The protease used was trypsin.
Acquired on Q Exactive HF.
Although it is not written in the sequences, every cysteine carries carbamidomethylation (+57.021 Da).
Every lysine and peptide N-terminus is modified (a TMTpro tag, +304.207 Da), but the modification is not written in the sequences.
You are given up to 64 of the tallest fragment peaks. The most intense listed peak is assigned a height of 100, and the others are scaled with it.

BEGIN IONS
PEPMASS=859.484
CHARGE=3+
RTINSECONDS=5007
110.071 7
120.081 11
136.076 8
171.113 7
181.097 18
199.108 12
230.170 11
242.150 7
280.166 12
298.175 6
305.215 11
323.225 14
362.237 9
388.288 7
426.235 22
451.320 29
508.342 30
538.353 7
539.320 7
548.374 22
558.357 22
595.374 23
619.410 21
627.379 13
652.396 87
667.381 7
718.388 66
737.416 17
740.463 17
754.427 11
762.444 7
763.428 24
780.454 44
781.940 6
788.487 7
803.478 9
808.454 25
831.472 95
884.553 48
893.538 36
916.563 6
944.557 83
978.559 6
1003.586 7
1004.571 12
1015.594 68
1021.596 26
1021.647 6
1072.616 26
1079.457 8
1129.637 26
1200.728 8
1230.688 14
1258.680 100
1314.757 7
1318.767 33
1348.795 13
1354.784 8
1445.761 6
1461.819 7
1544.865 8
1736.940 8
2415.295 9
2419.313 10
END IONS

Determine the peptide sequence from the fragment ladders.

The precursor, m/z 859.484 with charge state 3+, has neutral mass 2575.430 Da.

y series read C-terminus first; origin at water plus a proton (19.018):
y1 451.320: +432.302 = K(+304.21)
y2 508.342: +57.022 = G
y3 595.374: +87.032 = S
y4 652.396: +57.022 = G
y5 780.454: +128.058 = Q
y6 893.538: +113.084 = L/I
y7 1021.596: +128.058 = Q
y? 1318.767: +297.171 = a gap that this step does not resolve
From: last y ion; to: whole peptide (MH+); difference: 1257.67 = a gap that this step does not resolve

Series: b; read from: N-terminus; start: a proton (1.007):
b1 362.237: +361.230 = G with the terminal +304.21
b3 558.357: +196.120 = tentatively P + V, order unknown
b4 718.388: +160.031 = C(+57.02)
b5 831.472: +113.084 = L/I
b6 944.557: +113.085 = L/I
b7 1015.594: +71.037 = A
b8 1072.616: +57.022 = G
b9 1129.637: +57.021 = G
b10 1258.680: +129.043 = E

That gives G{196.120}CLLAGGE{297.171}QLQGSGK; these steps do not settle the rest. L = Leu or Ile.

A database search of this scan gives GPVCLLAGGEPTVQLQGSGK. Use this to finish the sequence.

196.120 Da is PV, whose residues add up to 196.121.
297.171 Da is PTV, whose residues add up to 297.169.
Calculated mass 2575.429 Da; observed 2575.430 Da.

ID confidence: almost certain
Fragment assignments: 1258.680 b10 | 831.472 b5 | 652.396 y4 | 944.557 b6 | 1015.594 b7 | 718.388 b4 | 780.454 y5 | 893.538 y6 | 1318.767 y10 | 508.342 y2 | 451.320 y1 | 1129.637 b9 | 1021.596 y7 | 1072.616 b8 | 763.428 y5-NH3 | 595.374 y3 | 558.357 b3 | 426.235 PTVQ internal | 181.097 PT-H2O internal | 1230.688 a10 | 199.108 PT internal | 280.166 PTV-H2O internal | 1004.571 y7-NH3 | 305.215 intact tag | 803.478 a5 | 362.237 b1 | 762.444 y5-H2O | 1003.586 y7-H2O | 242.150 QL internal | 171.113 PT-CO internal | 667.381 PTVQLQ internal | 539.320 PTVQL internal | 298.175 PTV internal | 916.563 a6